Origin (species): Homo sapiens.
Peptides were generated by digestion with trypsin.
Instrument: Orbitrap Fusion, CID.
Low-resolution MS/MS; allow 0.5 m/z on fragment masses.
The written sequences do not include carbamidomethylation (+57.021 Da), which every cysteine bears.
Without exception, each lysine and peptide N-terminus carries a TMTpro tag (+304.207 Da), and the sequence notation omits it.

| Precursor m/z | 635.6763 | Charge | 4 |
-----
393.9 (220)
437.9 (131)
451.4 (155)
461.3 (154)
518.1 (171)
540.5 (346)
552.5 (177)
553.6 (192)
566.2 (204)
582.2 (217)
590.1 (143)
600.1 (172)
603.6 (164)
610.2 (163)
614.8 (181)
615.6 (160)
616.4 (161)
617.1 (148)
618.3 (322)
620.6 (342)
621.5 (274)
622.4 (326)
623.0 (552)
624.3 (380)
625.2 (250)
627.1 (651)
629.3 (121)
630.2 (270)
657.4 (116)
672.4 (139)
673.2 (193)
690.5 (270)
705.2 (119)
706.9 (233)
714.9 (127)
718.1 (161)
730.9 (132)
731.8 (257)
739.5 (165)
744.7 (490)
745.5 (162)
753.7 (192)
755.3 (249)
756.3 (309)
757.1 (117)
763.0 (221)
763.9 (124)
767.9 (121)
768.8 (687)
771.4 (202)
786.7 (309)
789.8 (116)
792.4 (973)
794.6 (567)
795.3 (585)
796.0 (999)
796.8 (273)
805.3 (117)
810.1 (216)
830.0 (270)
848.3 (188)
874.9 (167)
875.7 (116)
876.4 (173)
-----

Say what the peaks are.
y1	451.4
y10+++ or y4++	540.5
b5++	553.6
b6++	582.2
y8++	718.1
y9++	753.7
y10++	810.1

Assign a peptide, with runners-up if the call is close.
KLALAGIGQPVKK
Match probability: 90%
Alternatives: nothing close

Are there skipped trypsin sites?
The number of missed sites is 2: after K1 and K12.

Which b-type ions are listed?
b5 and b6.

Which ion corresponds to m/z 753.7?
Peak m/z 753.7 -> y9++: the last 9 residues (AGIGQPVKK), charge 2+.